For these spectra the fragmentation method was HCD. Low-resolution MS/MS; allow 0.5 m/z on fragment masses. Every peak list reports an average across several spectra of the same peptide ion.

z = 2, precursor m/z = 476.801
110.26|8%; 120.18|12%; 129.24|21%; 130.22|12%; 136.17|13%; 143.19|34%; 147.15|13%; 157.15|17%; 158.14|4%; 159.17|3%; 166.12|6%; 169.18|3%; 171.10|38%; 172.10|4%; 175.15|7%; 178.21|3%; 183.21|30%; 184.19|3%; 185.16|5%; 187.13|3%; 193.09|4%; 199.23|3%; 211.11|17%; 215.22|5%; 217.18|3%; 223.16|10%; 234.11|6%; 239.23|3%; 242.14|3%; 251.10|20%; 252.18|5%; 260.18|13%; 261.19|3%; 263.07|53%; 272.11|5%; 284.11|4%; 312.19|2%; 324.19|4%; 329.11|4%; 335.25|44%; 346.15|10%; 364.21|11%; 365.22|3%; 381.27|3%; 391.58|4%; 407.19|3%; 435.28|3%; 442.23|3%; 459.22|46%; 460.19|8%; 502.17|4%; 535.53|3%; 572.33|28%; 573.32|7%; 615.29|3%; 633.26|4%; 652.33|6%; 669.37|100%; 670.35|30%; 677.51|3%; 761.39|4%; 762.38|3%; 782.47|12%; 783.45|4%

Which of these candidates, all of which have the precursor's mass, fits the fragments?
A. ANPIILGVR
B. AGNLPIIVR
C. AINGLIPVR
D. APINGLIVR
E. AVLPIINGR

Candidate E, AVLPIINGR. b and y ion matches: 3 for A, 3 for B, 2 for C, 3 for D and 11 for E.

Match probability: 0.99
Matched peaks:
* 669.37 = y6
* 459.22 = y4
* 335.25 = y6(2+)
* 171.10 = b2
* 143.19 = a2
* 670.35 = y6 iso1
* 572.33 = y5
* 157.15 = y1-H2O
* 782.47 = y7
* 346.15 = y3
* 460.19 = y4 iso1
* 573.32 = y5 iso1
* 175.15 = y1
* 652.33 = y6-NH3
* 284.11 = b3
* 329.11 = y3-NH3
* 783.45 = y7 iso1
* 761.39 = b8-NH3
* 442.23 = y4-NH3
* 381.27 = b4